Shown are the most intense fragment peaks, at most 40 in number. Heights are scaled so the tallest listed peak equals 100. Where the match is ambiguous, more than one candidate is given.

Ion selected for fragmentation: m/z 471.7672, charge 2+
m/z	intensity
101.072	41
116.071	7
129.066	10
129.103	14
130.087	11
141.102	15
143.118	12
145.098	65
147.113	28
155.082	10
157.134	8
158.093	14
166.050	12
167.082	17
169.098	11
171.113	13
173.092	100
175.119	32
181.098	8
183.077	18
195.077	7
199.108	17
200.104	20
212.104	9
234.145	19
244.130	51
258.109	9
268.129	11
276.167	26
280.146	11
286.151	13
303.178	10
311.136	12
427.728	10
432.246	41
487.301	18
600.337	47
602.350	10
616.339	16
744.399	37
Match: TAAVPAPTSK
Confidence in the match: 0.99
Modified residues: none
Chemical formula: C41H71N11O14
Precursor mass error: +1.7 ppm
Matched intensity: 55%
Observed mass: 941.520 Da
Residues the ladder does not order: T1-A2, P5-A6, P7-T8
Assigned peaks: {"y1-18": 129.10, "y1-17": 130.09, "internal PA-28": 141.10, "internal AV-28": 143.12, "a2": 145.10, "y1": 147.11, "b2-18": 155.08, "internal PA": 169.10, "internal AV": 171.11, "b2": 173.09, "internal PT-18": 181.10, "internal PT": 199.11, "y2": 234.15, "b3": 244.13, "y4": 432.25, "y6": 600.34}

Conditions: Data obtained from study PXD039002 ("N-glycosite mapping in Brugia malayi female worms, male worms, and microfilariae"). Sample species: Brugia malayi. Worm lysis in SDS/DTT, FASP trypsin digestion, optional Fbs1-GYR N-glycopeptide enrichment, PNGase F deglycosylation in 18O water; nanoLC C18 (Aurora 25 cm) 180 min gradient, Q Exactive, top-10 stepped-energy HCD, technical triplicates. Sample conditions: material: whole worms; time: adult male; treatment: PNGase F deglycosylation in 18O water; extract: total tryptic peptides (no enrichment). Proteins were subjected to digestion with trypsin. The experiment used Q Exactive as its mass spectrometer.